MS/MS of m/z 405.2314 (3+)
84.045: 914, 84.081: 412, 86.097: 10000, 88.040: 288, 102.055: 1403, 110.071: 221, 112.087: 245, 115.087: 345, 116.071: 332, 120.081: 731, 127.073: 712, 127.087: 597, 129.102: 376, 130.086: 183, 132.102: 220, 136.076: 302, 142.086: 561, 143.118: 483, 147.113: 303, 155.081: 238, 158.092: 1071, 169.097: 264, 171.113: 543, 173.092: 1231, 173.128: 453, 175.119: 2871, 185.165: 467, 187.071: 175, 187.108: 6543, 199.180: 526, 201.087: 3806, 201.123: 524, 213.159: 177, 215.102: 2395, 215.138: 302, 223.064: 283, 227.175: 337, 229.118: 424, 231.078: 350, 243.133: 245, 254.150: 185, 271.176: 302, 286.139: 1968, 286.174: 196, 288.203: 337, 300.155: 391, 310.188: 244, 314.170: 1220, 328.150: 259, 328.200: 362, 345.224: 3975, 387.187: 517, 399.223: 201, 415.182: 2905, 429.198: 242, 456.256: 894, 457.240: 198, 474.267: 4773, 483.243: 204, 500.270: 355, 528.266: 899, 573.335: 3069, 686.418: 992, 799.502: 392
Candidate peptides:
1) DVAEILVEGLR (prob. 99%)
Mods: none; Elemental formula: C53H92N14O18; Calculated mass: 1212.6714 Da; Precursor mass error: +0.8 ppm; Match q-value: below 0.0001; Organism: Aliivibrio salmonicida; Order not shown by the fragments: D1-V2
Annotation:
* 175.119 = y1
* 288.203 = y2
* 345.224 = y3
* 474.267 = y4
* 573.335 = y5
* 686.418 = y6
* 799.502 = y7
* 310.188 = y8+++
* 215.102 = b2
* 286.139 = b3
* 415.182 = b4
* 528.266 = b5
* 158.092 = y1-NH3
* 271.176 = y2-NH3
* 328.200 = y3-NH3
* 456.256 = y4-H2O
* 457.240 = y4-NH3
* 88.040 = a1
* 187.108 = a2
* 387.187 = a4
* 500.270 = a5
* 399.223 = precursor-H2O+++
* 143.118 = internal-VA-CO
* 171.113 = internal-VA
* 173.092 = internal-AE-CO
* 185.165 = internal-LV-CO
* 187.071 = internal-EG
* 199.180 = internal-IL-CO
* 201.087 = internal-AE
* 201.123 = internal-VE-CO
* 213.159 = internal-LV
* 215.138 = internal-EI-CO
* 227.175 = internal-IL
* 229.118 = internal-VE
* 243.133 = internal-EI
* 300.155 = internal-VAE
* 314.170 = internal-AEI
* 84.045 = immonium E-H2O
* 86.097 = immonium L/I
* 102.055 = immonium E
* 112.087 = immonium R-NH3

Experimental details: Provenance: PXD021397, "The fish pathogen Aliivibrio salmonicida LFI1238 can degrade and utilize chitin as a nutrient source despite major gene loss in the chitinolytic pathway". This sample is of Aliivibrio salmonicida LFI1238 origin. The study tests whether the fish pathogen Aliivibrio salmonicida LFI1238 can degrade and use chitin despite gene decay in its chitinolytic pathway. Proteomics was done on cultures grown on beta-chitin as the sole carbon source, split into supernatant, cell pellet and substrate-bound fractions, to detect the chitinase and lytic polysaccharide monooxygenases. Proteins were proteolysed with trypsin. The peptide ions were fragmented by HCD; the mass spectrometer was Q Exactive.